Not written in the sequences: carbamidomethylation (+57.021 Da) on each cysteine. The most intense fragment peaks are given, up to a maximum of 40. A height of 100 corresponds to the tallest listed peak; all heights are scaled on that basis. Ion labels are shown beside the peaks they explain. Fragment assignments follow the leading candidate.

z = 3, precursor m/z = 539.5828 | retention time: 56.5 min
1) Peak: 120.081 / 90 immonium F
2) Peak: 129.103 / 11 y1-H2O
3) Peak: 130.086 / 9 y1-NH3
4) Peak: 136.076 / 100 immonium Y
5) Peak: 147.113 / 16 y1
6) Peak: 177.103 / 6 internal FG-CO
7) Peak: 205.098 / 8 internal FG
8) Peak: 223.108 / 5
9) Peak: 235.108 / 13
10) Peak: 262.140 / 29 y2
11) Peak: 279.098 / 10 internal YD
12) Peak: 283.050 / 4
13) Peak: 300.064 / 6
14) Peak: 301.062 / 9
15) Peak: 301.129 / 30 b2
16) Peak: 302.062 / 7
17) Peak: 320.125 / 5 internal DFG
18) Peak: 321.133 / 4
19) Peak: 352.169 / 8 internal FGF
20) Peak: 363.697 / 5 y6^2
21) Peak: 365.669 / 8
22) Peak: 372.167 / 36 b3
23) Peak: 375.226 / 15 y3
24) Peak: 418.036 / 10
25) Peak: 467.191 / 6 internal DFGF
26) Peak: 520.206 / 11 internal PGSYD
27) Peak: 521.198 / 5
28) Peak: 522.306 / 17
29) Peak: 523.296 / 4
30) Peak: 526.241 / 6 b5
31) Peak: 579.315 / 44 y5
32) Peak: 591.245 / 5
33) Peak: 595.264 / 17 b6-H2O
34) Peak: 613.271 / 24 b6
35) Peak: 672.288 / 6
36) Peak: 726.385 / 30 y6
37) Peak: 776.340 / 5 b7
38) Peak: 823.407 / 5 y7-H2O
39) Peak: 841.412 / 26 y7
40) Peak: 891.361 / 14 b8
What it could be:
1) YHAPGSYDFGFIDK: almost certain
Molecular formula: C77H101N17O22; Theoretical neutral mass: 1615.7307 Da; Precursor error: -2.6 ppm; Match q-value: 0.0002; Protein match: Aspergillopepsin-1 (pepA, Q06902); Residues: 237-250; Order not shown by the fragments: Y1-H2, P4-G5, G10-F11

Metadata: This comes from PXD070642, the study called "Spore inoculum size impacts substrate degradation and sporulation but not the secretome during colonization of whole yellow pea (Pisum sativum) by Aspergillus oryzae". The study's record names Lathyrus oleraceus and Aspergillus oryzae RIB40. Sample details: material: aqueous extract of colonized pea; time: 7 days; medium: whole yellow pea (solid-state fermentation). Digestion enzyme: trypsin. MS instrument: Orbitrap Exploris 480.